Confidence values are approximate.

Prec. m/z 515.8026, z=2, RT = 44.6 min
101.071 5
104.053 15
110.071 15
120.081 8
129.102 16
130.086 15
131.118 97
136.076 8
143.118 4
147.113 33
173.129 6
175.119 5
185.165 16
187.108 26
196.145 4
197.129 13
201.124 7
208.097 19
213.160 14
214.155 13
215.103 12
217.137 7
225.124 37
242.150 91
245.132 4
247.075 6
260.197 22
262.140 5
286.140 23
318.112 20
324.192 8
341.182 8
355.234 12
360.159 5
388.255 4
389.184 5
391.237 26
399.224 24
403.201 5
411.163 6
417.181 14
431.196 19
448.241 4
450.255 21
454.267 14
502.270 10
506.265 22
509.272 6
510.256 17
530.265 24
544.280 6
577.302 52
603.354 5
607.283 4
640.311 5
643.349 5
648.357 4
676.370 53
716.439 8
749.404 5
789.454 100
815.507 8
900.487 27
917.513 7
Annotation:
- 147.113: y1
- 260.197: y2
- 391.237: y3
- 506.265: y4
- 577.302: y5
- 676.370: y6
- 789.454: y7
- 917.513: y8
- 242.150: b2
- 355.234: b3
- 129.102: y1-H2O
- 130.086: y1-NH3
- 900.487: y8-NH3
- 450.255: y8-H2O++
- 225.124: b2-NH3
- 214.155: a2
- 185.165: LV-CO internal
- 213.160: LV internal
- 217.137: MI-CO internal
- 245.132: MI internal
- 247.075: DM internal
- 286.140: VAD internal
- 318.112: ADM internal
- 360.159: DMI internal
- 399.224: LVAD internal
- 417.181: VADM internal
- 431.196: ADMI internal
- 101.071: imm(Q)
- 104.053: imm(M)
Possible identities:
#1 LQLVADMIK (99%)
Mods: none
Monoisotopic mass: 1029.5893 Da
Mass error: +1.4 ppm
Intensity explained: 65%
Cleavages seen: 8 of 8
Order taken from the database: none

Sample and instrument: Digest: trypsin. Method used for fragmentation: HCD.